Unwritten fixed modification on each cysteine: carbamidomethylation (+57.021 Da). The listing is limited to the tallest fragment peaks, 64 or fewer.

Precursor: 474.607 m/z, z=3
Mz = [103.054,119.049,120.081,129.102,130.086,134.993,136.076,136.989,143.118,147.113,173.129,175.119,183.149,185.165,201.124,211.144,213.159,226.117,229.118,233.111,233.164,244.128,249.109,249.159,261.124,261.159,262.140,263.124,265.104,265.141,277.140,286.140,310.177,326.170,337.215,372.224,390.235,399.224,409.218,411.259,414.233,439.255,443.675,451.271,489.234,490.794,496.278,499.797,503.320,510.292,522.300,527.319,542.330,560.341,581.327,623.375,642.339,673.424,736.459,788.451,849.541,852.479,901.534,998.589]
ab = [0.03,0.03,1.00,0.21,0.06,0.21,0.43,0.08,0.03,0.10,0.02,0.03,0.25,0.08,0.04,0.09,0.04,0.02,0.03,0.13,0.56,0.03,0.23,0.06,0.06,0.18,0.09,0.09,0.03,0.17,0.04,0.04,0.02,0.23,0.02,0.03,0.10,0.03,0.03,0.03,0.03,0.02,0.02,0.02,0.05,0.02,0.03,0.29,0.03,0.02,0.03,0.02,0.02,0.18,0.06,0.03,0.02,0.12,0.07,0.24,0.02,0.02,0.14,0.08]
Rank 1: FLYPLDIGIKDK, 99%
Modified residues: none | Explained intensity: 75% | Cleavages seen: 10 of 11 | Neutral mass: 1420.799 Da | Order not fixed by the main ion series: F1-L2
Assignments:
m/z 120.081: imm F
m/z 129.102: y1-H2O
m/z 130.086: y1-NH3
m/z 136.076: imm Y
m/z 147.113: y1
m/z 183.149: int. PL-CO
m/z 201.124: int. LD-CO
m/z 211.144: int. PL
m/z 229.118: int. LD
m/z 233.164: a2
m/z 244.128: y2-H2O
m/z 261.124: int. YP
m/z 261.159: b2
m/z 262.140: y2
m/z 286.140: int. DIG
m/z 326.170: int. PLD
m/z 337.215: y6++
m/z 372.224: y3-H2O
m/z 390.235: y3
m/z 399.224: int. LDIG
m/z 414.233: int. GIKD
m/z 439.255: int. PLDI
m/z 451.271: y8++
m/z 489.234: int. YPLD
m/z 490.794: y9-H2O++
m/z 496.278: int. PLDIG
m/z 499.797: y9++
m/z 503.320: y4
m/z 542.330: y5-H2O
m/z 560.341: y5
m/z 581.327: y10++
m/z 673.424: y6
m/z 788.451: y7
m/z 901.534: y8
m/z 998.589: y9

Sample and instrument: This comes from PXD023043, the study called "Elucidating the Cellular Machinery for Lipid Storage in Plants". The origin of the sample is Nicotiana benthamiana. The study searches for proteins that interact with lipid droplet biogenesis factors in plants. GFP-tagged Arabidopsis LDIP and SEIPIN1 (with or without co-expressed LEC2) or free GFP were transiently expressed in Nicotiana benthamiana leaves and captured on GFP-Trap beads, and co-purified proteins were identified by mass spectrometry. Sample conditions: material: leaf GFP affinity capture eluate; extract: GFP-Trap pull-down, in-gel trypsin digest. The protease here was trypsin. Run on Q Exactive.